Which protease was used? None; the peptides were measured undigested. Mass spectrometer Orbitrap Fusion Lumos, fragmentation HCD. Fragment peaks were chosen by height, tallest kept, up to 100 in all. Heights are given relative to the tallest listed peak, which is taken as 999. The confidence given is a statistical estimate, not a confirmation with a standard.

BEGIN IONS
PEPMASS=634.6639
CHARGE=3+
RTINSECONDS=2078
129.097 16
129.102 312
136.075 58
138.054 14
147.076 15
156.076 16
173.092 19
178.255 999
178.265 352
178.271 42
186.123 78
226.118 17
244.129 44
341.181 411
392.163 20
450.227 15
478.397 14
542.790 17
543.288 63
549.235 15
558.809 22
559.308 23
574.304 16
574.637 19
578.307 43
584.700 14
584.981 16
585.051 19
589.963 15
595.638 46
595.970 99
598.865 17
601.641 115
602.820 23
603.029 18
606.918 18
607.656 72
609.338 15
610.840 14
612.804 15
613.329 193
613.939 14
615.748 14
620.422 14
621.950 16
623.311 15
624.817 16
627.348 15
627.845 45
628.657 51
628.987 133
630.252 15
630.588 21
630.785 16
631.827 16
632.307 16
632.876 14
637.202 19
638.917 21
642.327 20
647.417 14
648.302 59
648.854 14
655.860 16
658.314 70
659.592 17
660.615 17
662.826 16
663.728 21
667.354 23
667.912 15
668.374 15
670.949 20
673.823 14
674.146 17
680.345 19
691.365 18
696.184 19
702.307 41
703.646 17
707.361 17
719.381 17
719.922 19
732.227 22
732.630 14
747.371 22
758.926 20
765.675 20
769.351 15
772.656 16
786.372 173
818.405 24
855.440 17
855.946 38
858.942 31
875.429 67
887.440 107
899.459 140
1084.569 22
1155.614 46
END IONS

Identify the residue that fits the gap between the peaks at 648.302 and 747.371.
The peaks are 99.069 apart, matching valine (V) with residue mass 99.068.

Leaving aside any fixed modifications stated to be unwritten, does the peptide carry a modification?
Yes. Mods: oxidation on M5.

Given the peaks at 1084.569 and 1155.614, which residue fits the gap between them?
The peaks are 71.045 apart, matching alanine (A) with residue mass 71.037.

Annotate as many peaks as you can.
y5 at 543.288; y6 at 658.314; y7 at 786.372; y8 at 899.459; y8(2+) at 450.227; y10 at 1084.569; y10(2+) at 542.790; y11 at 1155.614; y11(2+) at 578.307; y12(2+) at 627.845; y16(2+) at 858.942; y17(2+) at 887.440; b2 at 186.123; b5 at 549.235; b6 at 648.302; b7 at 747.371; b8 at 818.405; b9 at 875.429; b11(2+) at 558.809; b13(2+) at 680.345; y7-17 at 769.351; y13-18(2+) at 668.374; y17-64(2+) at 855.440; precursor-64(3+) at 613.329; precursor-18(3+) at 628.657; precursor-17(3+) at 628.987; b11(2+) 13C at 559.308

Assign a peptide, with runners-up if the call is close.
KGSEM[Oxidation]VVAGKLQDRGPDV - 99%

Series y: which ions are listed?
y5, y6, y7, y8, y10, y11, y12, y16 and y17.